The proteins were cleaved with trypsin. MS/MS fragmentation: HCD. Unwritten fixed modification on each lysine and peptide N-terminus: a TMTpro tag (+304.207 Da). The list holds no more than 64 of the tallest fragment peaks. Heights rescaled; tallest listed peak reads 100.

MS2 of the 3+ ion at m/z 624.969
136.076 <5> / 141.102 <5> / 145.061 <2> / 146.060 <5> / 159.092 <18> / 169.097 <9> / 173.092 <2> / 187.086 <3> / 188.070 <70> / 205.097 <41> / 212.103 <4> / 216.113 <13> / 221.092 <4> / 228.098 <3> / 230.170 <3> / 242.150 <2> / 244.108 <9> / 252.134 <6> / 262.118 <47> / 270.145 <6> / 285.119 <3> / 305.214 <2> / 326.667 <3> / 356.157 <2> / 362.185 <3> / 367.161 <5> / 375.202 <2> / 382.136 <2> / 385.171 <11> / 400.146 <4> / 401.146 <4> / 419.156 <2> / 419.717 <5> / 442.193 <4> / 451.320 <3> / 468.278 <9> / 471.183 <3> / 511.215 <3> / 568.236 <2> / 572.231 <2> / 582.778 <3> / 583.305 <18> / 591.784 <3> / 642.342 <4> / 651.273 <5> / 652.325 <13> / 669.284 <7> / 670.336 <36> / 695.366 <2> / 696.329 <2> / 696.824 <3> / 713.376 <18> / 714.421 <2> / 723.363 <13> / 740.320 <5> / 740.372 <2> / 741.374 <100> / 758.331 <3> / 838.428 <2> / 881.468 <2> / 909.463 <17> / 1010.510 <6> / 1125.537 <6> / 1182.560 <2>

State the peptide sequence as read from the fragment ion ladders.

Precursor record: m/z 624.969 | charge 3+ | neutral mass 1871.885 Da.

y ladder, starting at 19.018 for water plus a proton, read from the C-terminus:
y1 205.097: +186.079 = W
y2 262.118: +57.021 = G
y3 375.202: +113.084 = L/I
Whole peptide (MH+) minus the last y ion: 1497.69 = a gap (residues unknown)

The b-ion series, read from the N-terminus, with a start of 1.007 (one proton):
b1 468.278: +467.271 = Y with the terminal +304.21
b2 583.305: +115.027 = D
b3 670.336: +87.031 = S
b4 741.374: +71.038 = A
b5 838.428: +97.054 = P
b6 909.463: +71.035 = A
b7 1010.510: +101.047 = T
b8 1125.537: +115.027 = D
b9 1182.560: +57.023 = G

Joining the ladders at b 1182.560 and y 375.202: 316.14 = a gap (residues unknown)

Partial sequence: YDSAPATDG(316.14 Da)LGW. L stands for leucine or isoleucine, which have the same mass.

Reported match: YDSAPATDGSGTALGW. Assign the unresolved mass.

316.14 = SGTA (calculated 316.138)
Total: 1871.886 Da calculated, 1871.885 Da from the precursor.

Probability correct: 0.99
Fragment ions:
205.097	y1
262.118	y2
375.202	y3
468.278	b1
583.305	b2
670.336	b3
741.374	b4
838.428	b5
909.463	b6
1010.510	b7
1125.537	b8
1182.560	b9
187.086	y1-H2O
244.108	y2-H2O
652.325	b3-H2O
723.363	b4-H2O
642.342	a3
713.376	a4
881.468	a6
141.102	int AP-CO
145.061	int GS
169.097	int AP
173.092	int AT
242.150	int ALG
252.134	int PAT-H2O
270.145	int PAT
385.171	int PATD
442.193	int PATDG
136.076	imm. Y
159.092	imm. W
305.214	cleaved tag